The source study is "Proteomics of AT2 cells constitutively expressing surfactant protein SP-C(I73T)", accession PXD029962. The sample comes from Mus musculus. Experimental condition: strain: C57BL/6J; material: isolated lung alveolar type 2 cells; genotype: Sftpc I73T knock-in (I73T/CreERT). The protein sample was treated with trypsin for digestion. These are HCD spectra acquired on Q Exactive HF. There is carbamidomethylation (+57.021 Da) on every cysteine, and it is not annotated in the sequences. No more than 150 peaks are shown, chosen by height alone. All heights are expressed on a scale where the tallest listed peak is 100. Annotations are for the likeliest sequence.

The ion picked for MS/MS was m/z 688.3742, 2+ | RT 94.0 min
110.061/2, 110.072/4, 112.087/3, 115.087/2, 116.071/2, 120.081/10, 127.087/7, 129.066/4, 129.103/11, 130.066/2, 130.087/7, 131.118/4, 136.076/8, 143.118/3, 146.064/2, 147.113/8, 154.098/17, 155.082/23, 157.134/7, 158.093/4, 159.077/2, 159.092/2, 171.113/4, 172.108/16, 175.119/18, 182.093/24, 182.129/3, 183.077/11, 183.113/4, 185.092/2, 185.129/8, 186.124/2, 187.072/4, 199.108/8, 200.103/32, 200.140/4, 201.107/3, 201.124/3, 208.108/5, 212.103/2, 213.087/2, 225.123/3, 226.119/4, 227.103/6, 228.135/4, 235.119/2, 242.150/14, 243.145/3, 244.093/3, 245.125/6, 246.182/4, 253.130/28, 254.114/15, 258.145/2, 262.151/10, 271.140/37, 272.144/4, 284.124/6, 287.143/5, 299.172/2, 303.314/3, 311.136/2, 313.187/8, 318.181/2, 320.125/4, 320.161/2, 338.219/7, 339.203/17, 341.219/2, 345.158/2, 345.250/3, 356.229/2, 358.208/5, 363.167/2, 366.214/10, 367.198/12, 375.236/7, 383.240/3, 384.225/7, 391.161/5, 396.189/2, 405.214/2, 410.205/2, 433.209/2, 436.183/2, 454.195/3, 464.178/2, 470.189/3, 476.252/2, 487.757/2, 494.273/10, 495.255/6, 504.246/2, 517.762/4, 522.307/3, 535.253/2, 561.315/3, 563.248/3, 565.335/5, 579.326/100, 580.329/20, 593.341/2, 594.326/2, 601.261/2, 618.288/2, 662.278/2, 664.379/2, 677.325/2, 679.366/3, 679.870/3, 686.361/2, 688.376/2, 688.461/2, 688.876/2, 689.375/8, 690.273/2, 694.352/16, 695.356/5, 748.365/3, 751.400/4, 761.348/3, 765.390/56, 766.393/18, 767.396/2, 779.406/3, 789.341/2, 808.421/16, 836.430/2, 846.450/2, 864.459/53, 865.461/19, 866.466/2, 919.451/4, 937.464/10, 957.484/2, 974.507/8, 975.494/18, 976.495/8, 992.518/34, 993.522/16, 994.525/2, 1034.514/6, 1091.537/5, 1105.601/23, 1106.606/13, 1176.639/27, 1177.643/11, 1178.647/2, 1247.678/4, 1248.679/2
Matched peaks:
  175.12 y1
  262.15 y2
  375.24 y3
  522.31 y4
  579.33 y5
  694.35 y6
  765.39 y7
  864.46 y8
  992.52 y9
  1105.60 y10
  1176.64 y11
  1247.68 y12
  200.10 b2
  271.14 b3
  384.23 b4
  158.09 y1-NH3
  245.13 y2-NH3
  358.21 y3-NH3
  561.32 y5-H2O
  677.33 y6-NH3
  748.37 y7-NH3
  846.45 y8-H2O
  974.51 y9-H2O
  975.49 y9-NH3
  487.76 y9-H2O(2+)
  182.09 b2-H2O
  183.08 b2-NH3
  253.13 b3-H2O
  254.11 b3-NH3
  366.21 b4-H2O
  367.20 b4-NH3
  494.27 b5-H2O
  495.26 b5-NH3
  593.34 b6-H2O
  594.33 b6-NH3
  664.38 b7-H2O
  779.41 b8-H2O
  836.43 b9-H2O
  172.11 a2
  243.15 a3
  356.23 a4
  679.37 precursor-H2O(2+)
  688.38 precursor(2+)
  143.12 VA-CO internal
  157.13 AL-CO internal
  159.08 AD-CO internal
  171.11 VA internal
  183.11 IS-H2O internal
  185.13 AL internal
  187.07 AD internal
  200.14 QV-CO internal
  201.12 IS internal
  228.14 QV internal
  242.15 LQ internal
  244.09 ADG internal
  299.17 QVA internal
  313.19 ALQ internal
  318.18 GFI internal
  320.13 DGF internal
  341.22 LQV internal
  391.16 ADGF internal
  405.21 GFIS internal
  433.21 DGFI internal
  112.09 imm(R-NH3)
  120.08 imm(F)
  201.11 b2 M+1
  272.14 b3 M+1
  580.33 y5 M+1
  679.87 precursor-H2O(2+) M+1
  688.88 precursor(2+) M+1
  695.36 y6 M+1
  766.39 y7 M+1
  767.40 y7 M+2
  865.46 y8 M+1
  866.47 y8 M+2
  976.50 y9-NH3 M+1
  993.52 y9 M+1
  994.53 y9 M+2
  1106.61 y10 M+1
  1177.64 y11 M+1
  1178.65 y11 M+2
  1248.68 y12 M+1
Sequence: QAALQVADGFISR [99%]
Modified residues: none; Molecular formula: C60H98N18O19; Precursor mass error: +6.0 ppm; Cleavages seen: 12 of 12; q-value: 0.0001; Protein: Macrophage-capping protein (Capg, P24452); Residues: 311-323; Species: Mus musculus; Order not fixed by the main ion series: none